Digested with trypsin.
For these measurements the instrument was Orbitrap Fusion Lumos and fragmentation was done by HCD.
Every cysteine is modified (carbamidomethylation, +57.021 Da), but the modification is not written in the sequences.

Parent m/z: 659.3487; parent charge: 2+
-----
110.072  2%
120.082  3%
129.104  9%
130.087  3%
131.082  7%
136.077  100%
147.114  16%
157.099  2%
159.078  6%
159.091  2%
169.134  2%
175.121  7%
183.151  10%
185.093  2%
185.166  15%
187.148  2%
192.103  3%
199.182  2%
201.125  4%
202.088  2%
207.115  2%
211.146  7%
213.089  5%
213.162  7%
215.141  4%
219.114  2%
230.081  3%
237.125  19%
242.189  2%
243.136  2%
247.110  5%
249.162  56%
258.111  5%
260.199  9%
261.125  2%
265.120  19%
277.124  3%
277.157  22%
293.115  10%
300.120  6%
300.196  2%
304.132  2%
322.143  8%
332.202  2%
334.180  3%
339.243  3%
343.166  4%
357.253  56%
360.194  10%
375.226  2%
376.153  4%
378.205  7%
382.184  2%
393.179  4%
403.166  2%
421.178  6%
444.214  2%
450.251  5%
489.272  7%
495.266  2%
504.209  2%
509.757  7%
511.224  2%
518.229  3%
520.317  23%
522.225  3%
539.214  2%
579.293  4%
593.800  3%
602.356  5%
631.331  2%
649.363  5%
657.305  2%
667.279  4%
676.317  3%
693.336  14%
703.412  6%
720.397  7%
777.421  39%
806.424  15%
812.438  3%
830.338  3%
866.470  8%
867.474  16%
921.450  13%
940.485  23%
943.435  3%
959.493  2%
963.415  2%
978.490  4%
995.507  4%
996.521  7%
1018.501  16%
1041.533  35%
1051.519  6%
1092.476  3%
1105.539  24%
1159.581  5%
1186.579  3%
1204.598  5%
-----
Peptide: LYTYGAEYPIK, probability 99%
Modified residues: none; Chemical formula: C64H92N12O18; Intensity explained: 62%; Bond coverage: 10 of 10
Peaks accounted for: 129.104 (y1-H2O); 130.087 (y1-NH3); 136.077 (immonium Y); 147.114 (y1); 183.151 (int PI-CO); 211.146 (int PI); 237.125 (int YT-CO); 242.189 (y2-H2O); 247.110 (int YT-H2O); 249.162 (a2); 258.111 (int GAE); 260.199 (y2); 261.125 (int YP); 265.120 (int YT); 277.157 (b2); 293.115 (int EY); 304.132 (int TYG-H2O); 322.143 (int TYG); 339.243 (y3-H2O); 357.253 (y3); 360.194 (b3-H2O); 378.205 (b3); 393.179 (int TYGA); 421.178 (int YGAE); 520.317 (y4); 593.800 (y10-H2O 2+); 649.363 (y5); 720.397 (y6); 777.421 (y7); 940.485 (y8); 943.435 (b8-H2O); 1041.533 (y9); 1186.579 (y10-H2O); 1204.598 (y10)